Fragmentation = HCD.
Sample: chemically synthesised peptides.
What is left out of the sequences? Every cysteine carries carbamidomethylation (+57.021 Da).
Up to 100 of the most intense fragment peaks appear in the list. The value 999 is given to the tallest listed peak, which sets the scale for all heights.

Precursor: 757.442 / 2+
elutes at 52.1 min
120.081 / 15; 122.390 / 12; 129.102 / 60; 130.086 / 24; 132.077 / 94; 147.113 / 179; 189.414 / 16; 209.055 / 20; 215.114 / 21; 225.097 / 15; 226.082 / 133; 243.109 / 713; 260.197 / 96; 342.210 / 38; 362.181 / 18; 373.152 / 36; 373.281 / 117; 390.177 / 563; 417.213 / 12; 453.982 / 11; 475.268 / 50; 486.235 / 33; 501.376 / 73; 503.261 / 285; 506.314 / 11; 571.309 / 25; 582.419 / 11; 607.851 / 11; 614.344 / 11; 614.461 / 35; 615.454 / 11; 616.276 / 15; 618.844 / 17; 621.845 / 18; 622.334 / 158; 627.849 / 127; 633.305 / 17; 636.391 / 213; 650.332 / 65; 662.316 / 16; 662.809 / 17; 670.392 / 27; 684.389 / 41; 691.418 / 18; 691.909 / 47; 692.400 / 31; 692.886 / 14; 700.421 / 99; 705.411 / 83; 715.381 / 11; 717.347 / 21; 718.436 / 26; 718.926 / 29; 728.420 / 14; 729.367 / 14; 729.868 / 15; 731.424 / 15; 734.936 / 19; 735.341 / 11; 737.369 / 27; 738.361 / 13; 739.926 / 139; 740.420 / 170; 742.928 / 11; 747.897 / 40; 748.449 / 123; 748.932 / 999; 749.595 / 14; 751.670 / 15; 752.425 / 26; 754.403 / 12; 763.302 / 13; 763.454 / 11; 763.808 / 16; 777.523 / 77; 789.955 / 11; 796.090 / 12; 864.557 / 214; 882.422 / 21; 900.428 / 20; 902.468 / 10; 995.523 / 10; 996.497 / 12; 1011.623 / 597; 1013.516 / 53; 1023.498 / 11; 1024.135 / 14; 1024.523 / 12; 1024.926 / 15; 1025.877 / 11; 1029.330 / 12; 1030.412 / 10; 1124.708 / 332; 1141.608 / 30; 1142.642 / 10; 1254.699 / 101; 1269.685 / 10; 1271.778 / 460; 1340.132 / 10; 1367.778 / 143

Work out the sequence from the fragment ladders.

The neutral mass calculated from the precursor m/z 757.442 and charge 2+ is 1512.869 Da.

y series (read from the C-terminus; start 19.018, water plus a proton):
y1 147.113: +128.095 = K
y2 260.197: +113.084 = L/I
y3 373.281: +113.084 = L/I
y4 501.376: +128.095 = K
y5 614.461: +113.085 = L/I
y6 777.523: +163.062 = Y
y7 864.557: +87.034 = S
y8 1011.623: +147.066 = F
y9 1124.708: +113.085 = L/I
y10 1271.778: +147.070 = F
What is left from the last y ion to MH+: 242.10 = possibly N + Q

We read the b series from the N-terminus, starting from a proton (1.007):
b2 243.109: +242.102 = possibly N + Q
b3 390.177: +147.068 = F
b4 503.261: +113.084 = L/I
b5 650.332: +147.071 = F
b6 737.369: +87.037 = S
b7 900.428: +163.059 = Y
b8 1013.516: +113.088 = L/I
b9 1141.608: +128.092 = K
b10 1254.699: +113.091 = L/I
b11 1367.778: +113.079 = L/I
From the final b ion to the full peptide (MH+, water subtracted): 128.09 = K

Together the steps give <gap 242.102>FLFSYLKLLK, with each open stretch written as its mass. Leu and Ile weigh the same, so both are written L.

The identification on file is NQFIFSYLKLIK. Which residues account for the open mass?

242.102 = NQ (calculated 242.102)
The whole peptide comes to 1512.870 Da, against 1512.869 measured.

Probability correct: 0.99
Peak assignments: 147.113 -> y1+ | 260.197 -> y2+ | 373.281 -> y3+ | 501.376 -> y4+ | 614.461 -> y5+ | 777.523 -> y6+ | 864.557 -> y7+ | 1011.623 -> y8+ | 506.314 -> y8++ | 1124.708 -> y9+ | 1271.778 -> y10+ | 636.391 -> y10++ | 700.421 -> y11++ | 243.109 -> b2+ | 390.177 -> b3+ | 503.261 -> b4+ | 650.332 -> b5+ | 737.369 -> b6+ | 900.428 -> b7+ | 1013.516 -> b8+ | 1141.608 -> b9+ | 571.309 -> b9++ | 1254.699 -> b10+ | 627.849 -> b10++ | 1367.778 -> b11+ | 684.389 -> b11++ | 129.102 -> y1-H2O+ | 130.086 -> y1-NH3+ | 691.418 -> y11-H2O++ | 691.909 -> y11-NH3++ | 225.097 -> b2-H2O+ | 226.082 -> b2-NH3+ | 373.152 -> b3-NH3+ | 486.235 -> b4-NH3+ | 633.305 -> b5-NH3+ | 882.422 -> b7-H2O+ | 618.844 -> b10-H2O++ | 215.114 -> a2+ | 362.181 -> a3+ | 475.268 -> a4+ | 622.334 -> a5+ | 748.932 -> p-NH3++ | 120.081 -> imm F